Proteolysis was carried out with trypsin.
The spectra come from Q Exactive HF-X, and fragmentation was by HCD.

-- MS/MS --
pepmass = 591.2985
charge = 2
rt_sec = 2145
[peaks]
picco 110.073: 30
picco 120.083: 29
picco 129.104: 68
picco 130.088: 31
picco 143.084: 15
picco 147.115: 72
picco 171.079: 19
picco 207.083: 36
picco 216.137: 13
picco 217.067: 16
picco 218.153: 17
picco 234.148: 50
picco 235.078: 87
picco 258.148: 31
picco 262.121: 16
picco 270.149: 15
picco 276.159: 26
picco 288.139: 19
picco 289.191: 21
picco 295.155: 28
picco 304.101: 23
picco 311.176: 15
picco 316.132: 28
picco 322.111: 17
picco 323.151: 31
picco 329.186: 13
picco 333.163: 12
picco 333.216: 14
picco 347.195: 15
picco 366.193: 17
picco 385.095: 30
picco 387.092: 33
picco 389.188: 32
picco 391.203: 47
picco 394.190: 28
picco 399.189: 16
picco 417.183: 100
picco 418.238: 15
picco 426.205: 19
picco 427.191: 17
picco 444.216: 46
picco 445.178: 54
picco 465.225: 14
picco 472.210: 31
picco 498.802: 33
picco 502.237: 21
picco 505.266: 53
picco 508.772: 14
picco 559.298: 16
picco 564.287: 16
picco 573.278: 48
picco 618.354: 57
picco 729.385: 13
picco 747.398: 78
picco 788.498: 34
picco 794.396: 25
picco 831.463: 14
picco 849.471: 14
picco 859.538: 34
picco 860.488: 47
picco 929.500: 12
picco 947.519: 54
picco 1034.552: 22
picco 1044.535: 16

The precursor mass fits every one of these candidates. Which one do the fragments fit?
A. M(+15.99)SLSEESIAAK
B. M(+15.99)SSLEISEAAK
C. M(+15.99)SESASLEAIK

Pick B, M(+15.99)SSLEISEAAK.

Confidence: confident, 99%
Ions assigned:
y1-H2O+: 129.104
y1-NH3+: 130.088
int(AA): 143.084
y1+: 147.115
b2-CH4SO+: 171.079
a2+: 207.083
b2-H2O+: 217.067
y2+: 218.153
b2+: 235.078
y3+: 289.191
b3-H2O+: 304.101
b3+: 322.111
b4-H2O+: 417.183
y4+: 418.238
y5+: 505.266
y10-H2O++: 508.772
precursor-CH4SO++: 559.298
y6+: 618.354
y7-H2O+: 729.385
y7+: 747.398
y8+: 860.488
y9-H2O+: 929.500
y9+: 947.519
y10+: 1034.552